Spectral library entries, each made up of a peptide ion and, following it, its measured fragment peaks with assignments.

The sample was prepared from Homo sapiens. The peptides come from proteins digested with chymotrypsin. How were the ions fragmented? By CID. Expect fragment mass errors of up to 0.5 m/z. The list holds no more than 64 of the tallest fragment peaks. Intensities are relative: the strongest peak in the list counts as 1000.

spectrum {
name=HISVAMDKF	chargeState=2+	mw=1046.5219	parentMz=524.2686
mass	relative abundance	label
166.12	57	y1
178.13	69
223.22	232	a2
226.16	108
230.14	259
244.13	51
251.17	518	b2
252.15	47
294.17	83	y2
357.13	69
375.20	45
393.35	41
409.18	58	y3
411.22	76
419.30	37	b4-H2O
432.89	34
433.90	64
437.39	39	b4
441.83	40
444.25	43
449.45	88
450.82	106
458.45	208
459.48	38
469.17	42
470.28	33
501.17	43
502.34	36
504.21	29
506.23	194
507.00	53
508.35	151	b5
509.51	34	b5 isotope
514.62	68
515.36	513	parent-H2O²⁺
516.63	29
518.07	91
577.21	44
611.34	59
621.46	54
639.35	181	b6
640.31	41	b6 isotope
664.44	62
683.45	38
685.51	29
694.36	41
703.10	454
703.94	55
710.38	44	y6
711.94	33
719.94	37
736.37	28	b7-H2O
754.39	423	b7
755.36	87	b7 isotope
779.43	53	y7-H2O
796.53	454
797.43	1000	y7
798.43	165	y7 isotope
802.48	34
833.37	96
834.43	91
882.44	132	b8
910.54	121	y8
911.47	34	y8 isotope
}
Est. probability: 99%

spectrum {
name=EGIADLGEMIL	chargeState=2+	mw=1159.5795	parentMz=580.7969
mass	relative abundance	label
229.20	36
245.18	111	y2
376.22	76	y3
458.82	64
467.27	40
468.22	43	b5-H2O
486.21	99	b5
492.64	47
501.43	102
505.30	47	y4
506.38	108
514.64	43
515.39	1000
516.59	39
519.15	171
520.28	43
521.39	45
522.54	36
523.45	35
527.08	39
534.37	43
535.35	39
536.53	83
537.45	44
544.35	56	y5-H2O
545.18	48
546.17	52
547.12	48
548.46	49
549.64	33
555.17	36
556.88	49
559.08	73
560.29	66
561.25	38
562.35	239	y5
563.22	347
564.90	120
566.13	77
568.19	84
569.19	117
570.74	63
571.85	483	parent-H2O²⁺
599.30	105	b6
675.43	127	y6
676.39	37	y6 isotope
696.90	33
697.96	37
735.08	40
739.19	54
756.56	45
762.49	51
763.48	33
779.50	37
785.33	213	b8
787.58	35
790.39	67	y7
805.28	34
898.42	41	b9-H2O
916.42	412	b9
917.47	108	b9 isotope
932.48	39
1029.51	509	b10
1030.48	176	b10 isotope
}
Est. probability: 99%

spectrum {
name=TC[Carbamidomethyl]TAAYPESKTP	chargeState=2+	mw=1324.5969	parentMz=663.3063
mass	relative abundance	label
201.19	59
217.22	35	y2
233.15	23
262.19	58	b2
314.22	43
332.24	628
332.92	37
345.22	26
414.27	26	y4-H2O
416.23	31	b4-H2O
432.32	36	y4
434.26	34	b4
442.28	168
487.25	70	b5-H2O
505.25	80	b5
507.26	42
524.12	44
525.36	30
543.29	252	y5-H2O
544.33	37
546.37	24
549.07	44
551.40	93
555.39	57
559.29	71
560.27	29
574.95	29
583.09	81
583.81	36
588.01	117
591.96	204
596.95	531	b11-H2O²⁺
605.77	1000	b11²⁺
606.40	372
608.89	41
619.47	58
620.52	24
632.21	32
640.40	107
641.38	36
642.31	37
645.39	96
646.26	33
650.29	155	b6-H2O
651.32	32	b6-H2O isotope
654.28	552	parent-H2O²⁺
654.97	217
668.28	87	b6
706.29	55
821.41	162	y7
822.45	45	y7 isotope
848.44	26
892.45	69	y8
894.40	47	b8
949.49	46
963.50	57	y9
981.44	35	b9
1064.54	105	y10
1065.60	28	y10 isotope
1109.56	209	b10
1110.52	63	b10 isotope
1192.57	30	b11-H2O
1210.60	866	b11
1211.58	280	b11 isotope
}
Est. probability: 99%